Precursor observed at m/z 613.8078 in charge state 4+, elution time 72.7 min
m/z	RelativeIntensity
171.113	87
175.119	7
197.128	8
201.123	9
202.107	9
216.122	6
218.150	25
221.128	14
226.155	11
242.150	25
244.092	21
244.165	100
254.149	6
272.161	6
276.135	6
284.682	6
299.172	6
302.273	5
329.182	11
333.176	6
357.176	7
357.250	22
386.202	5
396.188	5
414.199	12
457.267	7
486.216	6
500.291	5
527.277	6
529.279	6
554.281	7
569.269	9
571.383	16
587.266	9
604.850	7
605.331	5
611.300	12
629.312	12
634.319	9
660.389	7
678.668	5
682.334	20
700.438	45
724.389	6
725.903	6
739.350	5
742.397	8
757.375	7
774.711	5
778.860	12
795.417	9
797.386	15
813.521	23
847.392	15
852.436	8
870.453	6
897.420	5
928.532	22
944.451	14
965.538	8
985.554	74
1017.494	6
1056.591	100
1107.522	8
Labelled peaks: y2 +AK (218.150) | y3 +D (333.176) | y6 +GML (634.319) | y7 +Y (797.386) | y8 +F (944.451) | y9 +Y (1107.522) | y14^2 (778.860) | y15^2 +H (847.392) | y19^2 (1017.494) | y19^3 (678.668) | b2 +LG (171.113) | b3 +T (272.161) | y2-17 (201.123) | b3-18 (254.149) | b6-18 (529.279) | a3 (244.165) | int(FGA) (276.135)
Candidate: LGTFGALVHGPTGHYFYGMLDAK 99%
Modifications: none; Formula: C115H166N28O30S; Mass error: -1.0 ppm; Intensity explained: 34%; Organism: Ectocarpus siliculosus; Order taken from the database: L1-G2, G5-V8, G10-H14, G18-L20, A22-K23
Likely interfering peptide: GIAGDIETIIPK, 2+, precursor 613.85. Ions: b3 (242.150) | b4 (299.172) | y3 (357.250) | b5 (414.199) | y5 (571.383) | b8 (757.375) | b9 (870.453) | y8 (928.532) | y9 (985.554) | y10 (1056.591)

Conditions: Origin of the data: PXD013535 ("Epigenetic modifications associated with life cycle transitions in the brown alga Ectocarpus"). The sample was taken from Ectocarpus siliculosus. Recorded for this sample: strain: Ec32; material: histones from isolated nuclei; extract: acid-extracted histones, SDS-PAGE gel band, protease digest. The digest was prepared with trypsin. Instrument: Q Exactive HF-X, HCD.